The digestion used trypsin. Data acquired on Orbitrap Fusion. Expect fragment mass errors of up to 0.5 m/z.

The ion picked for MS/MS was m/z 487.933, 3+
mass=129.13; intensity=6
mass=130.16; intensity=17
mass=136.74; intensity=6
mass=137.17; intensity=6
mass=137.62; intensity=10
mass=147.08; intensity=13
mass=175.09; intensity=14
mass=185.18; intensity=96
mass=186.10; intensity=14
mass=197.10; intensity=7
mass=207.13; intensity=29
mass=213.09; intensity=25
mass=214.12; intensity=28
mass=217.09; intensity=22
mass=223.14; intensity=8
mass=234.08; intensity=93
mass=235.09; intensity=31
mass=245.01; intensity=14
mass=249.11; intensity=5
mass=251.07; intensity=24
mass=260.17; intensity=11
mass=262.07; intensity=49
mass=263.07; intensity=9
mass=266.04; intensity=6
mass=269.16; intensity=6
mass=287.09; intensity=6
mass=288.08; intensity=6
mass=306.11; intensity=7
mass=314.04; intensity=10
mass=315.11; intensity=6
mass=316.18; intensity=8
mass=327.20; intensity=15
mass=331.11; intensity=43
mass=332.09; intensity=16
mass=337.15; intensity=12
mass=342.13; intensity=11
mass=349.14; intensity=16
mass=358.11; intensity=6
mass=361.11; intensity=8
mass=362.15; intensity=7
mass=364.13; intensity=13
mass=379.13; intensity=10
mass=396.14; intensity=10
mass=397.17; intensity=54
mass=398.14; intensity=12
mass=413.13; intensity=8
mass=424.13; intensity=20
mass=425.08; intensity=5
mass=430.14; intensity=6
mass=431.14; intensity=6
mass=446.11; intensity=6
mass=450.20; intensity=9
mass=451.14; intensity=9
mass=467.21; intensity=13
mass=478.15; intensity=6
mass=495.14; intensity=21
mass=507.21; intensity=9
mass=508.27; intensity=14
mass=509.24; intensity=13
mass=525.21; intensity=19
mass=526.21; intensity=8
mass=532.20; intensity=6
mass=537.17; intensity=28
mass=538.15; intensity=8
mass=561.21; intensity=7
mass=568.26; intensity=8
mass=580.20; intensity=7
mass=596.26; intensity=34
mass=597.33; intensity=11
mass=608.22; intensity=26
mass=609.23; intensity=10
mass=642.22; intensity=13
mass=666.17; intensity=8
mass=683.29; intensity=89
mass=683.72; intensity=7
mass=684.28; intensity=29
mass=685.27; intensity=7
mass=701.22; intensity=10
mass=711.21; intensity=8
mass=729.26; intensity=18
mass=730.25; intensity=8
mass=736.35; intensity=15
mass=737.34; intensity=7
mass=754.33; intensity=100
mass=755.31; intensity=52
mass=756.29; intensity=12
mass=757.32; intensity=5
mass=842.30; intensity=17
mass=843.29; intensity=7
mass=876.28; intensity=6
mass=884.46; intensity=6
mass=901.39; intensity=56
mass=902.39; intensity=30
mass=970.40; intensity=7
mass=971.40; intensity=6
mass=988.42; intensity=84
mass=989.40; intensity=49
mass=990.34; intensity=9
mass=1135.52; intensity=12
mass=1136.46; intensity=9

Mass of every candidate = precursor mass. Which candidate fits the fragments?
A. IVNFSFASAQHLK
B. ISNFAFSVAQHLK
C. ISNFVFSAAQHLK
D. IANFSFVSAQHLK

Best fit: A

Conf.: high, 99%
Matched peaks: 147.08 (y1); 260.17 (y2); 397.17 (y3); 525.21 (y4); 596.26 (y5); 683.29 (y6); 342.13 (y6 2+); 754.33 (y7); 901.39 (y8); 451.14 (y8 2+); 988.42 (y9); 495.14 (y9 2+); 1135.52 (y10); 568.26 (y10 2+); 213.09 (b2); 327.20 (b3); 561.21 (b5); 507.21 (y4-H2O); 736.35 (y7-H2O); 970.40 (y9-H2O); 185.18 (a2); 379.13 (y3-H2O or y10 3+); 398.14 (y3 isotope); 526.21 (y4 isotope); 597.33 (y5 isotope); 755.31 (y7 isotope); 902.39 (y8 isotope); 989.40 (y9 isotope); 1136.46 (y10 isotope)